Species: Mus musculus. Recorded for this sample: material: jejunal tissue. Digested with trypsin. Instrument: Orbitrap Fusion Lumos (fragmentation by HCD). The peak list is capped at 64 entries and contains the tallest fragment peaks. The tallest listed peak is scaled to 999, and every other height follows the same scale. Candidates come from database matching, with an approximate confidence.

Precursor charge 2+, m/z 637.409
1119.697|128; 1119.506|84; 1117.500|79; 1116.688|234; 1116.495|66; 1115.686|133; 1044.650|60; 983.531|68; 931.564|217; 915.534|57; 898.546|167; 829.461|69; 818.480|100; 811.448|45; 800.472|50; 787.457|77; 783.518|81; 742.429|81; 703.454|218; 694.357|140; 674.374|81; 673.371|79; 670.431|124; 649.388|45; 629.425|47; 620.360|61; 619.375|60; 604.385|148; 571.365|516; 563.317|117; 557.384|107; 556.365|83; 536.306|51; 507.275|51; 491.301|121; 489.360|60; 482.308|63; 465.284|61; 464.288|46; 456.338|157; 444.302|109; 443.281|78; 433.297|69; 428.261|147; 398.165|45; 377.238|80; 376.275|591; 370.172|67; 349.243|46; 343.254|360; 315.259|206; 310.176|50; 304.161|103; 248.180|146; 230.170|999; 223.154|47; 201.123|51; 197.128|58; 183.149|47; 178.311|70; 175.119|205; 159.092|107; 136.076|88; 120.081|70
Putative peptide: [+229.1629]-ILDVLDK[+229.1629] (confidence 99%)
PTMs: a TMT 6/10/11-plex tag on the N-terminus and a TMT 6/10/11-plex tag on K7; Molecular formula: C53[13C]8H106N10[15N]2O16; Theoretical neutral mass: 1272.8059 Da; Cleavages seen: 6 of 6; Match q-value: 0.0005; Order not shown by the fragments: none
Ions assigned: y1 = 376.28, y2 = 491.30, y3 = 604.39, y4 = 703.45, y5 = 818.48, y6 = 931.56, b1 = 343.25, b2 = 456.34, b3 = 571.37, b4 = 670.43, b5 = 783.52, b6 = 898.55, y5-H2O = 800.47, a1 = 315.26, tag ion = 230.17